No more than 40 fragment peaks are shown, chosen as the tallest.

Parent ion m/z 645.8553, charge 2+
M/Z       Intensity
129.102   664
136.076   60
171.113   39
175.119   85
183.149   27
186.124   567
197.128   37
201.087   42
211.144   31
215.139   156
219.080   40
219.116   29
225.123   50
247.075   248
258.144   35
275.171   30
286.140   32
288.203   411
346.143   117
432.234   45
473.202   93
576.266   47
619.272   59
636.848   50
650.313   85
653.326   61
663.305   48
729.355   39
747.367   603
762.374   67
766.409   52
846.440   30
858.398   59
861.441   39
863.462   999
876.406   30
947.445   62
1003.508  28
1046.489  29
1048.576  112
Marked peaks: 175.12 y1 +R, 288.20 y2 +I, 653.33 y5 +YSD, 766.41 y6 +L, 863.46 y7 +P, 432.23 y7^2, 1048.58 y9 +GK, 1003.51 b9, 846.44 y7-NH3, 225.12 b2-H2O, 215.14 a2, 636.85 precursor-H2O^2, 171.11 internal-LG, 183.15 internal-PL-CO, 186.12 internal-GK, 211.14 internal-PL, 576.27 internal-PLYSD, 136.08 imm Y
Ranking:
1. ELGKPLYSDIR | 0.80
2. ELGKPIYSDIR | 0.20
Precursor neutral mass: 1289.696 Da
Apparently also in the isolation window: MDVAEPPYDQK [z=2] - 247.08 b2, 275.17 y2, 346.14 b3, 650.31 y5, 747.37 y6, 876.41 y7, 947.45 y8

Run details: Sample conditions: organism: Metallosphaera javensis; material: whole cells; treatment: none (host monoculture). The proteins underwent trypsin digestion. Which instrument and fragmentation? Orbitrap Exploris 480 and HCD.